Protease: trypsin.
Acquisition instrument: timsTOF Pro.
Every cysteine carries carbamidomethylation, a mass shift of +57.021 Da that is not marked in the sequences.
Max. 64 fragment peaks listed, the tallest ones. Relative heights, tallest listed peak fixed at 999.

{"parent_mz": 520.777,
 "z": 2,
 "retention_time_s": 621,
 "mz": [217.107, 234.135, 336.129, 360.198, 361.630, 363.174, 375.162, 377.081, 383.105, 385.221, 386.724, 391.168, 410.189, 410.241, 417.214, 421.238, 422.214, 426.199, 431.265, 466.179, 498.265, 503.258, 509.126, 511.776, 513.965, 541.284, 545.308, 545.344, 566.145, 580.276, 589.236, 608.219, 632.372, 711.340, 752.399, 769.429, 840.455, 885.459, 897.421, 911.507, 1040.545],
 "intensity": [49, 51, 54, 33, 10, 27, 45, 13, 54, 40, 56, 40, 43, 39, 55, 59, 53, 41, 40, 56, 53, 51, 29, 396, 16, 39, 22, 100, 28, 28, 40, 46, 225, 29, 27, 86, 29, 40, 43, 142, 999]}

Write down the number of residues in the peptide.
Its length is 9 residues.

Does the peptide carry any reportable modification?
Yes, it bears deamidation on Q6.

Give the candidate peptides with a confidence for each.
  EAAHSQ(+0.98)LKR	strong

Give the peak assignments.
385.221 = y6++, 391.168 = b4-H2O, 511.776 = precursor-H2O++, 545.344 = y4, 632.372 = y5, 752.399 = y6-NH3, 769.429 = y6, 840.455 = y7, 911.507 = y8, 1040.545 = precursor

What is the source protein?
Amino acid permease (CCNA_01242, A0A0H3C7N3), residues 18 to 26.

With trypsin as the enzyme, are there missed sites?
Total missed: 1 (after K8).